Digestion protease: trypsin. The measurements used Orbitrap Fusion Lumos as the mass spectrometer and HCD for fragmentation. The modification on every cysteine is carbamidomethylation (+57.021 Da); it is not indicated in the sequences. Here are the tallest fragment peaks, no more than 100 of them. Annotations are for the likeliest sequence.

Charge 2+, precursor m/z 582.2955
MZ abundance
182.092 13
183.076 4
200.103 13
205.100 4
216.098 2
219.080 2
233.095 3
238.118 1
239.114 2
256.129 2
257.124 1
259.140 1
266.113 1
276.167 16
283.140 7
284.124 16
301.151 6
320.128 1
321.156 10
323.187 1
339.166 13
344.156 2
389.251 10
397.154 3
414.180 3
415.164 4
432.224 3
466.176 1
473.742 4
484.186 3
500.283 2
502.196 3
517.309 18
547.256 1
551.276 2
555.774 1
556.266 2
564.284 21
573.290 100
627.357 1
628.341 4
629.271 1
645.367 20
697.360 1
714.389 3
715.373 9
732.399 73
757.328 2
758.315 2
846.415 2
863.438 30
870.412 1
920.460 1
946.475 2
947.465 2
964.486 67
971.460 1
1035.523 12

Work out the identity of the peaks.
[(276.17, "y2"), (389.25, "y3"), (517.31, "y4"), (645.37, "y5"), (323.19, "y5++"), (732.40, "y6"), (863.44, "y7"), (432.22, "y7++"), (964.49, "y8"), (1035.52, "y9"), (200.10, "b2"), (301.15, "b3"), (259.14, "y2-NH3"), (500.28, "y4-NH3"), (627.36, "y5-H2O"), (628.34, "y5-NH3"), (714.39, "y6-H2O"), (715.37, "y6-NH3"), (846.42, "y7-NH3"), (946.48, "y8-H2O"), (947.47, "y8-NH3"), (473.74, "y8-H2O++"), (182.09, "b2-H2O"), (183.08, "b2-NH3"), (283.14, "b3-H2O"), (284.12, "b3-NH3"), (414.18, "b4-H2O"), (415.16, "b4-NH3"), (502.20, "b5-NH3"), (629.27, "b6-H2O"), (757.33, "b7-H2O"), (758.32, "b7-NH3"), (870.41, "b8-H2O"), (971.46, "b9-H2O"), (573.29, "precursor-H2O++"), (205.10, "int. TM-CO"), (216.10, "int. SQ"), (219.08, "int. MS"), (233.10, "int. TM"), (257.12, "int. QQ"), (320.13, "int. TMS"), (344.16, "int. SQQ")]

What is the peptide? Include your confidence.
#1 QATMSQQITR [high]

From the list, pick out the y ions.
y2, y3, y4, y5, y6, y7, y8 and y9.

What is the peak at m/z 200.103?
The signal at m/z 200.103 corresponds to b2, namely the first 2 residues (QA), charge 1+.

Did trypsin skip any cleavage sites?
Missed cleavages: none.

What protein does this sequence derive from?
Vacuolar ATP synthase subunit e-like protein (CTHT_0012830, G0S198, Chaetomium thermophilum), residues 67 to 76.